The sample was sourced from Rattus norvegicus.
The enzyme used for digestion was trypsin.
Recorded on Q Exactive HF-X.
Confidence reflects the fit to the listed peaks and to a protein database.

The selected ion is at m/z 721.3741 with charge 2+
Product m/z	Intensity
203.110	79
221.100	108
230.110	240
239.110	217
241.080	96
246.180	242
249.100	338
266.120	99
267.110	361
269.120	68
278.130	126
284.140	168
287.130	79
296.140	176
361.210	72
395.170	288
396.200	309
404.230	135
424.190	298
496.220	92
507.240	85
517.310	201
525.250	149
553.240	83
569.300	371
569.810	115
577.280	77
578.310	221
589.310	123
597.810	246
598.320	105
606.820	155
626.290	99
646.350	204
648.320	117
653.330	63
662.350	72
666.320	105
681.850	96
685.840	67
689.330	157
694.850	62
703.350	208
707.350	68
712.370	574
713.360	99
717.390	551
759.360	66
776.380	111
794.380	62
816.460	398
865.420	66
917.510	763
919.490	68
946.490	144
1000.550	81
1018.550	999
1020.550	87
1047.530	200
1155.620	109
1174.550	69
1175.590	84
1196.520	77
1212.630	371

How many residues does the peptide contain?
It contains 13 residues.

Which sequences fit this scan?
TQGHTTVAELTQR
Confidence in the match: 99%

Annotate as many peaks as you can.
404.23 y3 | 517.31 y4 | 646.35 y5 | 717.39 y6 | 816.46 y7 | 917.51 y8 | 1018.55 y9 | 1155.62 y10 | 578.31 y10^2 | 1212.63 y11 | 606.82 y11^2 | 230.11 b2 | 287.13 b3 | 424.19 b4 | 525.25 b5 | 626.29 b6 | 1000.55 y9-H2O | 569.30 y10-H2O^2 | 597.81 y11-H2O^2 | 269.12 b3-H2O | 507.24 b5-H2O | 707.35 b7-H2O | 396.20 a4 | 712.37 parent-H2O^2

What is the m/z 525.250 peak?
At m/z 525.250 the ion is b5, which denotes the first 5 residues (TQGHT), charge 1+.

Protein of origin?
Plectin (Plec, P30427), residues 2813 to 2825; number of other genes with the same peptide: 1.

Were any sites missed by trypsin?
Zero missed sites.

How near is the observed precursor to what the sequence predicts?
The calculated value is m/z 721.3733, and the resulting error is +1.1 ppm.